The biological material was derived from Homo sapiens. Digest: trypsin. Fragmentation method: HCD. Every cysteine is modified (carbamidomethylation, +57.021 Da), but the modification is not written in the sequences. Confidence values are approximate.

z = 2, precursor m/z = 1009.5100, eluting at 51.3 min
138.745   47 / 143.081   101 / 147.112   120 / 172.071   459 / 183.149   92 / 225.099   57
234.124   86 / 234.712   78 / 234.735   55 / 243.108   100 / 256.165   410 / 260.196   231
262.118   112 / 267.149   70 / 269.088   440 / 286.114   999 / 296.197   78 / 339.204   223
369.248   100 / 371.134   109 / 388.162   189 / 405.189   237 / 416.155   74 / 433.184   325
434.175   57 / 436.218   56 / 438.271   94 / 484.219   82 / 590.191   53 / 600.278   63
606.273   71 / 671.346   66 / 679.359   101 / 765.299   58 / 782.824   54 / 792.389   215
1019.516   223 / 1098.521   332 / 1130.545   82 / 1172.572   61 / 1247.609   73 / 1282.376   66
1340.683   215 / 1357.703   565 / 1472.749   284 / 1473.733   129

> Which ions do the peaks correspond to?
y1 147.112
b1 172.071
int(NF-CO) 234.124
int(QN) 243.108
y2 260.196
int(NF) 262.118
b2-NH3 269.088
b2 286.114
int(PLQ) 339.204
int(NLC) 388.162
a3 405.189
b3-NH3 416.155
b3 433.184
y11(2+) 679.359
y6 792.389
y8 1019.516
y9-NH3 1130.545
y11-NH3 1340.683
y11 1357.703
y12 1472.749

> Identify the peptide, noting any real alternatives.
[Carbamyl]-QNFIDPLQNLCEKDLK
How sure: 90%
Runners-up: none found